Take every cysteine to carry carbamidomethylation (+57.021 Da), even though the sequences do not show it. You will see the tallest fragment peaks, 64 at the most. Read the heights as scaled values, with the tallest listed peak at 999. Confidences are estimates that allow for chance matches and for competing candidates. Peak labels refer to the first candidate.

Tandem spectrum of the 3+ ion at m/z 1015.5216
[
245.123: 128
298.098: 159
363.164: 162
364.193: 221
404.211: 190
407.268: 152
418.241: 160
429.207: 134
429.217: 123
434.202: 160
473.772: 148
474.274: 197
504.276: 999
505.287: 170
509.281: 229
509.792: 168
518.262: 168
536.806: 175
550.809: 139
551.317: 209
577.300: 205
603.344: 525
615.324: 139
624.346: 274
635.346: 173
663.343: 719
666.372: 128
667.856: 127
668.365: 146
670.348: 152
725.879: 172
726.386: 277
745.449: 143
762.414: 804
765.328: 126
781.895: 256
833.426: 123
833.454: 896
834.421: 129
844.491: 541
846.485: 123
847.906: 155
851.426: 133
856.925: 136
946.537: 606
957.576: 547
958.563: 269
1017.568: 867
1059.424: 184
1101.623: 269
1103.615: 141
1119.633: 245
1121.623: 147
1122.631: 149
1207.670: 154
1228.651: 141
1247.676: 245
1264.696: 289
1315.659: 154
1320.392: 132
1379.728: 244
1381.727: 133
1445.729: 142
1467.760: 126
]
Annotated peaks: y4 at 504.276; y5 at 603.344; y7 at 844.491; y8 at 957.576; y10 at 1207.670; y11 at 1264.696; y15^2 at 833.426; b3 at 364.193; b6 at 663.343; b7 at 762.414; b8 at 833.454; b9 at 946.537; b9^2 at 473.772; b10 at 1017.568; b10^2 at 509.281; b13 at 1379.728; b14^2 at 725.879; y2-17 at 245.123; y9-17 at 1103.615; b11-18^2 at 550.809; b12-18 at 1247.676; b12-18^2 at 624.346; b15-17^2 at 781.895; a6 at 635.346; TFN internal at 363.164; ATFN internal at 434.202; b14^2 13C at 726.386
Possible peptides:
1. (+27.99)-VVHAVEVALATFNAESNGSYLQLVEISR (prob. 70%)
Neutral mass: 3043.543 Da

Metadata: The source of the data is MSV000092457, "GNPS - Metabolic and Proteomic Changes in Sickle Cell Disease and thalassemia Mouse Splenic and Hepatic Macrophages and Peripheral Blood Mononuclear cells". Organism(s): Mus musculus. Sample details: material: spleen macrophages; health: beta-thalassemia; genotype: Hbbth3/+ (heterozygous beta1/beta2 globin deletion). Peptides were generated by digestion with trypsin. Instrument: timsTOF Pro 2.